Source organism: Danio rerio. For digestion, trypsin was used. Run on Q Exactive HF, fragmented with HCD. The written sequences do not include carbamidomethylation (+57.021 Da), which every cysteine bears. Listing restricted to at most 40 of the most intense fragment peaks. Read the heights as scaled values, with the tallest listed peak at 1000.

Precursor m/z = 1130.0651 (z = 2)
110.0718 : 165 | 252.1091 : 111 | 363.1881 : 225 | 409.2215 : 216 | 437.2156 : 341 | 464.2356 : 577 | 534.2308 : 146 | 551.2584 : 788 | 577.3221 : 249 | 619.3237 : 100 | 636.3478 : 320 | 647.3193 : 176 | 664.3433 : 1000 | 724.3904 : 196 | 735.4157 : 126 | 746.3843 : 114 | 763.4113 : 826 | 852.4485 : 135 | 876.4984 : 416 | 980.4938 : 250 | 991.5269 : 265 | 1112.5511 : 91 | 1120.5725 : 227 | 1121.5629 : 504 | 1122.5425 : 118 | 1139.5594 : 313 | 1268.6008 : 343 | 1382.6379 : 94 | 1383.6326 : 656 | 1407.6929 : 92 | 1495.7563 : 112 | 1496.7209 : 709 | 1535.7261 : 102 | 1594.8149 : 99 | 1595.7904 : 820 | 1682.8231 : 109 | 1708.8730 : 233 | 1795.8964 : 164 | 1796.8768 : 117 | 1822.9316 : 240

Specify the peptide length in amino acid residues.
The peptide is 20 residues long.

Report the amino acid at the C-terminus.
Residue: lysine (K).

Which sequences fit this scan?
{"LGEHNIVIN(+0.98)EGTEQFITSEK": 0.99}

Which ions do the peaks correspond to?
363.1881 → y3+
464.2356 → y4+
577.3221 → y5+
724.3904 → y6+
852.4485 → y7+
1139.5594 → y10+
1268.6008 → y11+
1383.6326 → y12+
1496.7209 → y13+
1595.7904 → y14+
1708.8730 → y15+
1822.9316 → y16+
980.4938 → y17++
437.2156 → b4+
551.2584 → b5+
664.3433 → b6+
763.4113 → b7+
876.4984 → b8+
991.5269 → b9+
1120.5725 → b10+
1407.6929 → b13+
1535.7261 → b14+
1682.8231 → b15+
1795.8964 → b16+
1122.5425 → y10-NH3+
534.2308 → b5-NH3+
647.3193 → b6-NH3+
746.3843 → b7-NH3+
409.2215 → a4+
636.3478 → a6+
735.4157 → a7+
1121.5629 → precursor-NH3++
252.1091 → internal HN
110.0718 → immonium H

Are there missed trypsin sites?
No missed sites.

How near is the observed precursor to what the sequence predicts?
Using the theoretical m/z of 1130.0606, one obtains an error of +4.0 ppm.

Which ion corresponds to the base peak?
At m/z 664.3433: b6+, corresponding to the first 6 residues (LGEHNI), charge 1+.

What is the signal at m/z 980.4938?
m/z 980.4938 corresponds to y17++, i.e. the last 17 residues (HNIVINEGTEQFITSEK), charge 2+.